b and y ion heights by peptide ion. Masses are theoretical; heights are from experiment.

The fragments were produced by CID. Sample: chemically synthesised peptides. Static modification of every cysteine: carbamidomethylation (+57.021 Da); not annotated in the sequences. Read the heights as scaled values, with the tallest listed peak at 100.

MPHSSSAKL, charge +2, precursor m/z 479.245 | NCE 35
	365.1981|100 "y7^2+"
	366.1594|18 "b3"
	413.6974|12 "b8^2+"
	505.2980|1 "y5"
	592.3301|4 "y6"
	698.2927|3 "b7"
	729.3890|4 "y7"
	826.4418|2 "y8"

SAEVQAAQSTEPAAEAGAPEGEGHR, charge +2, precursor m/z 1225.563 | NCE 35
	369.1993|3 "y3"
	498.2419|1 "y4"
	555.2634|10 "y5"
	586.2831|3 "b6"
	657.3203|4 "b7"
	781.3588|47 "y7"
	785.3788|4 "b8"
	852.3959|7 "y8"
	872.4108|2 "b9"
	909.4173|22 "y9"
	932.9246|2 "y19^2+"
	968.4432|6 "y20^2+"
	973.4585|1 "b10"
	980.4544|29 "y10"
	1032.4725|4 "y21^2+"
	1082.0067|9 "y22^2+"
	1102.5011|7 "b11"
	1109.4971|15 "y11"
	1146.5280|4 "y23^2+"
	1180.5342|14 "y12"
	1251.5713|3 "y13"
	1270.5909|1 "b13"
	1341.6281|2 "b14"
	1348.6240|100 "y14"
	1470.6707|3 "b15"
	1477.6666|15 "y15"
	1541.7078|3 "b16"
	1578.7142|13 "y16"
	1598.7292|2 "b17"
	1665.7463|22 "y17"
	1669.7664|9 "b18"
	1793.8049|7 "y18"
	1864.8420|8 "y19"
	1895.8617|1 "b20"
	1935.8792|4 "y20"

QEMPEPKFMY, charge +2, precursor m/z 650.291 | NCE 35
	258.1085|16 "b2"
	313.1216|11 "y2"
	389.1489|47 "b3"
	407.6938|5 "y6^2+"
	456.2202|89 "y7^2+"
	460.1901|5 "y3"
	521.7405|26 "y8^2+"
	559.7541|63 "b9^2+"
	615.2443|21 "b5"
	685.3378|89 "y5"
	911.4332|100 "y7"
	987.4604|5 "b8"
	1042.4736|26 "y8"
	1118.5009|16 "b9"

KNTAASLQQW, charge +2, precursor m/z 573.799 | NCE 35
	205.0972|29 "y1"
	243.1452|6 "b2"
	243.6372|2 "b5^2+"
	287.1532|2 "b6^2+"
	333.1557|42 "y2"
	343.6952|1 "b7^2+"
	344.1928|6 "b3"
	407.7245|5 "b8^2+"
	415.2299|16 "b4"
	461.2143|23 "y3"
	471.7538|36 "b9^2+"
	486.2671|85 "b5"
	661.3304|62 "y5"
	686.3832|58 "b7"
	732.3675|25 "y6"
	803.4046|7 "y7"
	814.4418|86 "b8"
	904.4523|6 "y8"
	942.5003|100 "b9"
	1018.4952|3 "y9"